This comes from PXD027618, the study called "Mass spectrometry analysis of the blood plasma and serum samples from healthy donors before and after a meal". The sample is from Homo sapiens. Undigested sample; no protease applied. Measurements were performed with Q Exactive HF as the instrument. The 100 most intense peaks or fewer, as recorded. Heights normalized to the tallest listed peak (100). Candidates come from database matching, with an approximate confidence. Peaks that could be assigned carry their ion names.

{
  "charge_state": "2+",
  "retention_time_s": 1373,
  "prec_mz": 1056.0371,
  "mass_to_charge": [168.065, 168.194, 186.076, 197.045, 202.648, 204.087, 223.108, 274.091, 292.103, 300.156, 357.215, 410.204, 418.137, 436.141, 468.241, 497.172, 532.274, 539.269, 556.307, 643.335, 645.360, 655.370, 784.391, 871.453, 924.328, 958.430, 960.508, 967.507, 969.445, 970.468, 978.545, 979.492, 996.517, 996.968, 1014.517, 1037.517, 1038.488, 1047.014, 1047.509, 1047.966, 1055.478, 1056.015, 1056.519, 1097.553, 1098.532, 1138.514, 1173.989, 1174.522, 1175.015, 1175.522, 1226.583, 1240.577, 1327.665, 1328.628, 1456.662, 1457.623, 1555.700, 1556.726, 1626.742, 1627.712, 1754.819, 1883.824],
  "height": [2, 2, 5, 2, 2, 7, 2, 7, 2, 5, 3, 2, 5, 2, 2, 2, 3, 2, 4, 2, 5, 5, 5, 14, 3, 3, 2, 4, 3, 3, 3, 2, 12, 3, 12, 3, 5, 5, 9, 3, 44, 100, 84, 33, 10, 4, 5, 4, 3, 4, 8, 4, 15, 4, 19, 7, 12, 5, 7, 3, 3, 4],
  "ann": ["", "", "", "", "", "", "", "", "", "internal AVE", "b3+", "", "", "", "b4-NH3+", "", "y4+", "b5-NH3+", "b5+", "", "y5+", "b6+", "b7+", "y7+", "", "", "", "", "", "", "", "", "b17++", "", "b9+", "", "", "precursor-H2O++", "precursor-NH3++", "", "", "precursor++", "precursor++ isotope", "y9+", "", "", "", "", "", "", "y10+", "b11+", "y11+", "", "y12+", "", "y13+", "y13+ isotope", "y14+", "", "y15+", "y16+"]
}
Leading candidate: KVEQAVETEPEPELRQQT
Confidence: 0.99
Could also be: none found
Mods: none; Elemental formula: C89H147N25O34; Calculated mass: 2110.0542 Da; Precursor error: +2.6 ppm; Bond coverage: 12 of 17; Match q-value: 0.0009; Taxon: Homo sapiens; Precursor neutral mass: 2110.060 Da; Order taken from the database: K1-V2, P10-E11, P12-E13, R15-Q17